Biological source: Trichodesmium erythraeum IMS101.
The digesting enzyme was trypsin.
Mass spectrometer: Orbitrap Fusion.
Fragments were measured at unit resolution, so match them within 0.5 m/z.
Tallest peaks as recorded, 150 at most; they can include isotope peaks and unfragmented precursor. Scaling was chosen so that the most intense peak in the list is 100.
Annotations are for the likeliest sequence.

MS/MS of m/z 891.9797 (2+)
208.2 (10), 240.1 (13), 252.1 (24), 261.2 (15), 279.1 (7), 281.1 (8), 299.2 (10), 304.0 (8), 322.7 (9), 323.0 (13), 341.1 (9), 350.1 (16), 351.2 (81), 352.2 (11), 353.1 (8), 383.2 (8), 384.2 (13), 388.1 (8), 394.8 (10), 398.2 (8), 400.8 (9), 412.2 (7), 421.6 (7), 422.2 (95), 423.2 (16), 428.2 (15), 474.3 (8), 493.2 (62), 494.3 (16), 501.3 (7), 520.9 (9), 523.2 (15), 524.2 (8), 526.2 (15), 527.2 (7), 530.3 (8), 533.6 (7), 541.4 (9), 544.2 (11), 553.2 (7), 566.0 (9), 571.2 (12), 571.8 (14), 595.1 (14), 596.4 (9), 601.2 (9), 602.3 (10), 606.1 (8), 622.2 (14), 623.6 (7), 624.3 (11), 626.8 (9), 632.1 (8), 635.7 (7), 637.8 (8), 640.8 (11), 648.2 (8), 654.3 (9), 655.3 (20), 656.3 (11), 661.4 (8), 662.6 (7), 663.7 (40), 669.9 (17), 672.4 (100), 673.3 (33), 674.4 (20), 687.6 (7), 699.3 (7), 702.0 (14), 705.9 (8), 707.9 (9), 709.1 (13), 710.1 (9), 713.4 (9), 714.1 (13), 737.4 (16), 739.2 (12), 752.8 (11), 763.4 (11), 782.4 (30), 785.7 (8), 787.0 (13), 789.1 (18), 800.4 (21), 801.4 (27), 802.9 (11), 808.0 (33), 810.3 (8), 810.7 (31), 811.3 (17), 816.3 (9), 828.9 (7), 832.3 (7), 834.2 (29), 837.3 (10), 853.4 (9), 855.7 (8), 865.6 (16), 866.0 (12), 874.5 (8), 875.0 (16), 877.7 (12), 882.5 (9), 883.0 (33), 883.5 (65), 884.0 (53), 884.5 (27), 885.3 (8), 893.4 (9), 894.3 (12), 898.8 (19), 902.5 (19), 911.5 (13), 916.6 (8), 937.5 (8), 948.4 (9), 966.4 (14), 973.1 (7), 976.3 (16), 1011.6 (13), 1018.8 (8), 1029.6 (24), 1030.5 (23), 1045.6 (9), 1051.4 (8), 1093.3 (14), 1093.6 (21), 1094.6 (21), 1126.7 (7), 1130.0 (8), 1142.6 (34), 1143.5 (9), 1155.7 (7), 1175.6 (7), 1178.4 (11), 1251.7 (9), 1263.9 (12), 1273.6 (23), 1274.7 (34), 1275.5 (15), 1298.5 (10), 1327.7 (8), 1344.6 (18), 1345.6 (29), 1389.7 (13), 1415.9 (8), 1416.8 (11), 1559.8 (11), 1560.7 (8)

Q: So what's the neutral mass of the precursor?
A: 1781.945 Da = 2 × (m/z − 1.00728).

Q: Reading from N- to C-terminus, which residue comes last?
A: Lysine, K.

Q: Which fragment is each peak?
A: 261.2 (y(2) +NK) | 672.4 (y(6)) | 800.4 (y(7) +K) | 1029.6 (y(9) +TQ) | 1142.6 (y(10) +L) | 571.8 (y(10)^2) | 1273.6 (y(11) +M) | 1344.6 (y(12) +A) | 1415.9 (y(13) +A) | 654.3 (y(6)-H2O) | 655.3 (y(6)-NH3) | 782.4 (y(7)-H2O) | 911.5 (y(8)-NH3) | 699.3 (y(13)-H2O^2) | 208.2 (b(2)-H2O) | 279.1 (b(3)-H2O) | 350.1 (b(4)-H2O) | 351.2 (b(4)-NH3) | 422.2 (b(5)-NH3) | 493.2 (b(6)-NH3) | 624.3 (b(7)-NH3) | 737.4 (b(8)-NH3) | 883.0 (precursor-H2O^2) | 352.2 (b(4)-NH3 M+1) | 423.2 (b(5)-NH3 M+1) | 494.3 (b(6)-NH3 M+1) | 656.3 (y(6)-NH3 M+1) | 673.3 (y(6) M+1) | 1143.5 (y(10) M+1)

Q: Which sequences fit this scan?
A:
1. QPAAAAMLTQKPSNINK, very high

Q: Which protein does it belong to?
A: Uncharacterized protein (Tery_4593, Q10W05), residues 5 to 21.